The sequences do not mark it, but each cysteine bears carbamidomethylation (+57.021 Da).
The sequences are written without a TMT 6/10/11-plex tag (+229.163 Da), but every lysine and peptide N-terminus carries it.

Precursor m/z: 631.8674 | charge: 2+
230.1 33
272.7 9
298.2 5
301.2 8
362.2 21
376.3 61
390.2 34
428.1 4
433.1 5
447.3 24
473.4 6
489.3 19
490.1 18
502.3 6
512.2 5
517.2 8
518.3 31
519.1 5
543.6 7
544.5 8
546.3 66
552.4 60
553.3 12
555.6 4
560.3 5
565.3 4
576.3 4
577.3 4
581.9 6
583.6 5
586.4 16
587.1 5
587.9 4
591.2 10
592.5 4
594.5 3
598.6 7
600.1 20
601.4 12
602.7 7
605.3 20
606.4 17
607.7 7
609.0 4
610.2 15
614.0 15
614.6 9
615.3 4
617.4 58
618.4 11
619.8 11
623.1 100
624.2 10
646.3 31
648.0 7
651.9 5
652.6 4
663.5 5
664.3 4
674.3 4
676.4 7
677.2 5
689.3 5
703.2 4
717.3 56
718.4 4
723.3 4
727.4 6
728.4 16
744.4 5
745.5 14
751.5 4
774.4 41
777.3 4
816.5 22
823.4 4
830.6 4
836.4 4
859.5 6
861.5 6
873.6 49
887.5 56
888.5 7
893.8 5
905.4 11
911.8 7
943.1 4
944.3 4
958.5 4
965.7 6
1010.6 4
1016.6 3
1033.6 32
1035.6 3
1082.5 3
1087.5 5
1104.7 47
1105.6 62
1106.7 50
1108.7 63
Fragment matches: y1 +K = 376.3, y2 +I = 489.3, y3 +G = 546.3, y4 +A = 617.4, y5 +Q = 745.5, y6 +A = 816.5, y7 +G = 873.6, b1 +C = 390.2, b2 +G = 447.3, b3 +A = 518.3, b4 +Q = 646.3, b5 +A = 717.3, b6 +G = 774.4, b7 +I = 887.5, y5-NH3 = 728.4, a1 = 362.2, a7 = 859.5, parent-H2O++ = 623.1, b3 isotope = 519.1, y4 isotope = 618.4, b5 isotope = 718.4, b7 isotope = 888.5
Match: CGAQAGIK (0.99)
Precursor mass error: -1.3 ppm
Explained intensity: 47%
Protein match: Death-inducer obliterator 1 (DIDO1, Q9BTC0)

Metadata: Sample: Homo sapiens. Experimental condition: fraction: 2. The protein sample was treated with trypsin for digestion. The peptide ions were fragmented by CID; the mass spectrometer was Orbitrap Fusion Lumos. Fragment m/z values are accurate only to about 0.5.